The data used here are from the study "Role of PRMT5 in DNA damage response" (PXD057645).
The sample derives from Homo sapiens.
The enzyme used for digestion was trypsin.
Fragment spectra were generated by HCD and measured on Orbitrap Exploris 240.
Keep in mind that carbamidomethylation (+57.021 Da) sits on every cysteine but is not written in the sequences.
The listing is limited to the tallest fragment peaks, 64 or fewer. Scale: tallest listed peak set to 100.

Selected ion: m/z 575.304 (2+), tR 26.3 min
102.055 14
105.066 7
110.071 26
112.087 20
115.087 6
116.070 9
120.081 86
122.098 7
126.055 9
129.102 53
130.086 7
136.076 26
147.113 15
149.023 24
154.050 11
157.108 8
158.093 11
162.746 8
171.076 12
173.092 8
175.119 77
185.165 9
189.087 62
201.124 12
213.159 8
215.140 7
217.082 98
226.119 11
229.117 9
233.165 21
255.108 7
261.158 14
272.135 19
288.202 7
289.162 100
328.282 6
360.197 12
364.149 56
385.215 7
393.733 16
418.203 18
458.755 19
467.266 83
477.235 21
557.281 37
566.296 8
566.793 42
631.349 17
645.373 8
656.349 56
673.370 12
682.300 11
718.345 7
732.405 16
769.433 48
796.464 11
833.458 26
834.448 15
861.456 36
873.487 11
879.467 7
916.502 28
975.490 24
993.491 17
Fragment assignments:
102.06  imm E
112.09  imm R-NH3
120.08  imm F
157.11  y1-H2O
158.09  y1-NH3
175.12  y1
185.17  internal-LV-CO
189.09  a2
213.16  internal-LV
217.08  b2
233.17  internal-FL-CO
261.16  internal-FL
272.14  y2-NH3
289.16  y2
364.15  b3
385.22  y6-NH3²⁺
393.73  y6²⁺
418.20  y3
458.76  y7-NH3²⁺
467.27  y7²⁺
477.24  b4
557.28  y4-NH3
566.30  prec-H2O²⁺
566.79  prec-NH3²⁺
656.35  y5-NH3
673.37  y5
732.41  b6
769.43  y6-NH3
861.46  b7
916.50  y7-NH3
975.49  b8
Proposed peptide: SEFLVRENR [0.99]
Formula: C49H80N16O16; Matched intensity: 72%